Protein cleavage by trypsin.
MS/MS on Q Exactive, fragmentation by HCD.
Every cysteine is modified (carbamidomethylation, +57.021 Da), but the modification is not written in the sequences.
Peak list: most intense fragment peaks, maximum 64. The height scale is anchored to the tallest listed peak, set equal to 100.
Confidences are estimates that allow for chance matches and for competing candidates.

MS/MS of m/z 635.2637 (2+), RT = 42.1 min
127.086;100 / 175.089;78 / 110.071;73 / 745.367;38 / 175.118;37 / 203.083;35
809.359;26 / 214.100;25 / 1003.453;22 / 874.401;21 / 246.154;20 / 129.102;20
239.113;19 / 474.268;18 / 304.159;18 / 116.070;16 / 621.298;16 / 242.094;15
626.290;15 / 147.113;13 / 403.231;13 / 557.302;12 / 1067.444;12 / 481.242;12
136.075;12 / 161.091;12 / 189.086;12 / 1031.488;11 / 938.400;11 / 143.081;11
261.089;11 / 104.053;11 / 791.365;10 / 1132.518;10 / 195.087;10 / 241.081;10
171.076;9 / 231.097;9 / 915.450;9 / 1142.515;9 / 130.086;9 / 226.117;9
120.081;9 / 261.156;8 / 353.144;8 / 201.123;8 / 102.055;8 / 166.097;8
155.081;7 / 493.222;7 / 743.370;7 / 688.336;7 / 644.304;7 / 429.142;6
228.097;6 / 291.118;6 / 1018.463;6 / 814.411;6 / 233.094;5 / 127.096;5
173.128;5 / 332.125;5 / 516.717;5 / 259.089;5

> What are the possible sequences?
- AMEEGMM(ox)AVER, probability 95%

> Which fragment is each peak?
102.055 E immonium, 104.053 M immonium, 175.089 a2, 175.118 y1, 203.083 b2, 304.159 y2, 332.125 b3, 403.231 y3, 474.268 y4, 557.302 y5-CH4SO, 621.298 y5, 688.336 y6-CH4SO, 745.367 y7-CH4SO, 809.359 y7, 874.401 y8-CH4SO, 938.400 y8, 1067.444 y9

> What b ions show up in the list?
b2 and b3.

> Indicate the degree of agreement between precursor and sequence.
theoretical_mz=635.2672; error=-5.6 ppm.

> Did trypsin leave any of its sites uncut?
None were missed.